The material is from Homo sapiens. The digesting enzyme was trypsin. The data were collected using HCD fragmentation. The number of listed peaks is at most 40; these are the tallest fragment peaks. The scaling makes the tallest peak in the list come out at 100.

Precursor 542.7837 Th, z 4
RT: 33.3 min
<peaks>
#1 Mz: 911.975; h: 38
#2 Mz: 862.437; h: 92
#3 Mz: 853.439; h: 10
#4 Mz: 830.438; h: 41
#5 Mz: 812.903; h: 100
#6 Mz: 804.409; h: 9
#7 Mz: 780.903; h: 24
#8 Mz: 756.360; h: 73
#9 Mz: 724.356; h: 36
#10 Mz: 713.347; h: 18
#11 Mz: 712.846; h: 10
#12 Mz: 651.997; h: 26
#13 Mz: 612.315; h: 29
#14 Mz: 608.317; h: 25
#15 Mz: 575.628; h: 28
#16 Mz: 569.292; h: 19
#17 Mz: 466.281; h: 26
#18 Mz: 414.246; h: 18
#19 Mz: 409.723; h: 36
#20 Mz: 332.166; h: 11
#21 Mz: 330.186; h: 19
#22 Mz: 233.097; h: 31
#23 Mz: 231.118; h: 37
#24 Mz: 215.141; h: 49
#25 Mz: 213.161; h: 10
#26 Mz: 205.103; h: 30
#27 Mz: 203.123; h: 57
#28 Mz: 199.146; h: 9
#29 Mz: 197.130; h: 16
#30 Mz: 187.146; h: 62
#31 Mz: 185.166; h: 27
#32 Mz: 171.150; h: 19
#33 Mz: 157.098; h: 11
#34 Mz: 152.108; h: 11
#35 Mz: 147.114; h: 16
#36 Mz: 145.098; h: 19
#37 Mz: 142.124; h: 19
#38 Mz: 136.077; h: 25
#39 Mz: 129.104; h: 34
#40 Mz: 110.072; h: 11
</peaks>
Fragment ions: y13^2 812.903, y14^2 862.437, y12^2 756.360, a2 187.146, MV-CO internal 203.123, b2 215.141, y14-CH4SO^2 830.438, y15^2 911.975, MV internal 231.118, y6^2 409.723, y12-CH4SO^2 724.356, y1-H2O 129.104, TM internal 233.097, TM-CO internal 205.103, VL-CO internal 185.166, y16^3 651.997, y15^3 608.317, y13-CH4SO^2 780.903, MVV internal 330.186, VV-CO internal 171.150, REK internal 414.246, y1 147.114, b2-H2O 197.130, TMV internal 332.166, y14-H2O^2 853.439, VL internal 213.161, y11^2 712.846, VV internal 199.146
Likeliest peptide: LTMVVLSSEKM(ox)DEREKEK
Confidence in the match: 90%
PTMs: oxidation on M11 | Theoretical neutral mass: 2167.0865 Da | Precursor error: +8.9 ppm | Share of listed intensity explained: 81% | Protein: THO complex subunit 2 (THOC2, Q8NI27) | Protein positions: 313-330 | Taxon: Homo sapiens